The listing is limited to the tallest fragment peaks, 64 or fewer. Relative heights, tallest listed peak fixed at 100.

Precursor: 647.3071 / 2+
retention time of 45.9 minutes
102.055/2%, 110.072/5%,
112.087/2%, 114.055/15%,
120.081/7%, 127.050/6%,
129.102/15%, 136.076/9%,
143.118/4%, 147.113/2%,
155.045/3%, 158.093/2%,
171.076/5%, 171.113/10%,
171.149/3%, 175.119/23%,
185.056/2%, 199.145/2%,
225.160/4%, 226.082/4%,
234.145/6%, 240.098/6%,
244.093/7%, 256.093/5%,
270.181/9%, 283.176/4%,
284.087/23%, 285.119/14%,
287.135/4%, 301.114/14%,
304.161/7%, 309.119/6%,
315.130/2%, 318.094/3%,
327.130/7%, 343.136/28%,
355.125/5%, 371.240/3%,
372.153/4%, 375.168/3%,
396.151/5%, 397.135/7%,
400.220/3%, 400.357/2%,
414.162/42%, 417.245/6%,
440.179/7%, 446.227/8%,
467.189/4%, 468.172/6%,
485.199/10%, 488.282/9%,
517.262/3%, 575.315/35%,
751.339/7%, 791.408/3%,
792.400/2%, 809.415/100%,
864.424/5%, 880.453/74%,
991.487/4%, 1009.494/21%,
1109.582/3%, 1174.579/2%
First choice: (+42.01)-AGNEAYASAIER
Posterior probability: 0.99
Next best: none in contention
Modified residues: acetylation on the N-terminus
Error: -0.0 ppm
Share of listed intensity explained: 68%
Bonds covered: 10 of 11
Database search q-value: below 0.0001
Precursor neutral mass: 1292.600 Da
Annotation:
- y1, 175.119
- y2, 304.161
- y3, 417.245
- y4, 488.282
- y5, 575.315
- y7, 809.415
- y8, 880.453
- y9, 1009.494
- b1, 114.055
- b2, 171.076
- b3, 285.119
- b4, 414.162
- b5, 485.199
- y1-17, 158.093
- y2-17, 287.135
- y3-17, 400.220
- y7-18, 791.408
- y9-18, 991.487
- b4-18, 396.151
- b4-17, 397.135
- b5-18, 467.189
- b5-17, 468.172
- internal NE-18, 226.082
- internal NE, 244.093
- internal GNE, 301.114
- internal NEA, 315.130
- internal GNEA, 372.153
- Imm-E, 102.055
- Imm-R-17, 112.087
- Imm-Y, 136.076

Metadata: The sample material stems from Schistosoma mansoni. Recorded for this sample: material: esophageal fragment; time: adult, 45 days after mouse infection. The peptides result from digestion with trypsin.